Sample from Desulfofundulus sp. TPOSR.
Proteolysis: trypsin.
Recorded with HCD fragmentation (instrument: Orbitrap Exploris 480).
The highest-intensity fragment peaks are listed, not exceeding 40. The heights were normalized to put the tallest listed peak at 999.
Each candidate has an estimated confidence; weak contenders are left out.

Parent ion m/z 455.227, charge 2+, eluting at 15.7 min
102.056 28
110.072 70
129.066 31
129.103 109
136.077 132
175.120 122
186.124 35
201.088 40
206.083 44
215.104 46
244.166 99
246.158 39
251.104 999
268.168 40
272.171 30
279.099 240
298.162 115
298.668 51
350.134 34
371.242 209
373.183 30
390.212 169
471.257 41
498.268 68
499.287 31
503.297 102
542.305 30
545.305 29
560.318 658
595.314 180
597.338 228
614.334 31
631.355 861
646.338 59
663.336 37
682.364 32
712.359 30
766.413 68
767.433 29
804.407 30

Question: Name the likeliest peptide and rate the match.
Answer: DYAGLSQR
Est. probability: 0.99

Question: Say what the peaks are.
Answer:
m/z 129.066: int. AG
m/z 136.077: imm(Y)
m/z 175.120: y1
m/z 251.104: a2
m/z 279.099: b2
m/z 350.134: b3
m/z 373.183: y3-NH3
m/z 390.212: y3
m/z 503.297: y4
m/z 542.305: y5-H2O
m/z 560.318: y5
m/z 614.334: y6-NH3
m/z 631.355: y6

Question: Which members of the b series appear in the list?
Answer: b2 and b3.

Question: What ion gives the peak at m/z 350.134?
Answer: The peak at m/z 350.134 is the ion b3, which here means the first 3 residues (DYA), charge 1+.

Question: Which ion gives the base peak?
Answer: m/z 251.104 represents a2, namely the first 2 residues (DY), charge 1+, minus CO.

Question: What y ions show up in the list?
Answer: y1, y3, y4, y5 and y6.